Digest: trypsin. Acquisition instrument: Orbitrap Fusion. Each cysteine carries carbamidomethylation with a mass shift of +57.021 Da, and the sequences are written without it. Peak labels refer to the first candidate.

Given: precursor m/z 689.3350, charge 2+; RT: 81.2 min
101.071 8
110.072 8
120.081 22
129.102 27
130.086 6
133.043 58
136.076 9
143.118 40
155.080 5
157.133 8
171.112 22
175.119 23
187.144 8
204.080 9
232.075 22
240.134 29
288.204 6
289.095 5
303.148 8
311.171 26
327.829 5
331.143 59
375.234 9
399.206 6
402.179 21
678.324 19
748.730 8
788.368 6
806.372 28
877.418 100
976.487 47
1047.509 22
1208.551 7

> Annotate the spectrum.
101.071 imm(Q); 133.043 imm(C(cam)); 143.118 a2; 171.112 b2; 175.119 y1; 204.080 int CA-CO; 232.075 int CA; 288.204 y2; 289.095 int QC; 303.148 a3; 331.143 b3; 375.234 y3; 402.179 b4; 678.324 y5; 788.368 y6-H2O; 806.372 y6; 877.418 y7; 976.487 y8

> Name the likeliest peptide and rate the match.
GLCAVAQCE(me)SLR
Confidence in the match: highly likely
Competing matches: n/a

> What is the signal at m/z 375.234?
You are looking at y3 at m/z 375.234, which corresponds to the last 3 residues (SLR), charge 1+.

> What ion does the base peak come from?
m/z 877.418 is labelled y7, which refers to the last 7 residues (AQCESLR), charge 1+.

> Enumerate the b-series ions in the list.
b2, b3 and b4.

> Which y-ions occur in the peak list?
y1, y2, y3, y5, y6, y7 and y8.